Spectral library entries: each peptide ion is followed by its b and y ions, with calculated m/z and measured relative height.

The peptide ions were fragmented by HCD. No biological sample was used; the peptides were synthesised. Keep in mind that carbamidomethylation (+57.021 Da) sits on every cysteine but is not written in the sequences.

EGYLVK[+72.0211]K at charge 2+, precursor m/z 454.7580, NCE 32
147.113 28 y1
187.071 10 b2
280.194 8 y4++
347.229 100 y2
350.135 6 b3
361.726 7 y5++
446.297 98 y3
463.219 1 b4
559.381 55 y4
562.287 3 b5
722.445 11 y5
762.403 1 b6
779.466 6 y6

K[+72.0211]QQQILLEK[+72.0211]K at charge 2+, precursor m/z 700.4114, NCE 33
147.113 32 y1
329.182 94 b2
347.229 100 y2
457.241 37 b3
472.295 20 y7++
476.271 57 y3
527.301 38 b8++
585.299 23 b4
589.356 70 y4
698.383 22 b5
702.440 71 y5
811.467 10 b6
815.524 34 y6
943.582 34 y7
1053.594 12 b8
1071.641 78 y8
1199.699 15 y9

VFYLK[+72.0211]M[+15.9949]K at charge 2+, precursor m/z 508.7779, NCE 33
147.113 15 y1
247.144 54 b2
294.148 46 y2
410.207 6 b3
459.244 3 y6++
494.264 61 y3
607.348 58 y4
770.412 100 y5
917.480 34 y6

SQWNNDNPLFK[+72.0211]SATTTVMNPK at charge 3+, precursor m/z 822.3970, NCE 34
147.113 27 y1
216.098 58 b2
244.166 100 y2
358.208 61 y3
402.177 11 b3
489.249 37 y4
525.268 10 y10++
588.317 28 y5
689.365 37 y6
745.290 20 b6
790.413 61 y7
838.389 14 b14++
859.333 47 b7
891.460 85 y8
962.498 47 y9
1032.507 10 y18++
1049.530 96 y10
1216.538 37 b10
1249.646 41 y11
1396.714 25 y12